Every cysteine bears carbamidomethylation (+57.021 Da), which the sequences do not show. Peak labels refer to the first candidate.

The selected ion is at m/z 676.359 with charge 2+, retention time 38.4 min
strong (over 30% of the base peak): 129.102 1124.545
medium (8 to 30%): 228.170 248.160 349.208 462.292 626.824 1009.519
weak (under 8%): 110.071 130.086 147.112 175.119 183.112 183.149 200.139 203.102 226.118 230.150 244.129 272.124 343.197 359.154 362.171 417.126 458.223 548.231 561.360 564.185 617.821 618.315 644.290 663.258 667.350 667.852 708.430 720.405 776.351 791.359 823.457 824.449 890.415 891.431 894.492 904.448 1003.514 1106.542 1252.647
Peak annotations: y(1)-H2O = 129.102; y(1)-NH3 = 130.086; y(1) = 147.112; int(TT) = 203.102; b(2) = 228.170; y(2)-H2O = 230.150; int(KD) = 244.129; y(2) = 248.160; b(3) = 343.197; y(3) = 349.208; int(KDD) = 359.154; int(DFV) = 362.171; int(DDAD) = 417.126; b(4) = 458.223; y(4) = 462.292; y(5) = 561.360; y(11)-H2O++ = 617.821; y(11)-NH3++ = 618.315; y(11)++ = 626.824; b(6) = 644.290; prec-H2O++ = 667.350; prec-H2O++ isotope = 667.852; y(6) = 708.430; b(7) = 791.359; y(7) = 823.457; y(8) = 894.492; b(9) = 1003.514; y(9) = 1009.519; y(10)-H2O = 1106.542; y(10) = 1124.545; y(11) = 1252.647
Top candidate: VKDDADFVITTK
Certainty: almost certain
Modified residues: none
Formula: C60H98N14O21
Monoisotopic mass: 1350.7031 Da
Share of listed intensity explained: 88%

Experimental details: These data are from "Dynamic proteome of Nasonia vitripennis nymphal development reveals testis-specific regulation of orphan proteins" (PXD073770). Taxon: Nasonia vitripennis. The digestion used trypsin. Note that the instrument was Q Exactive HF.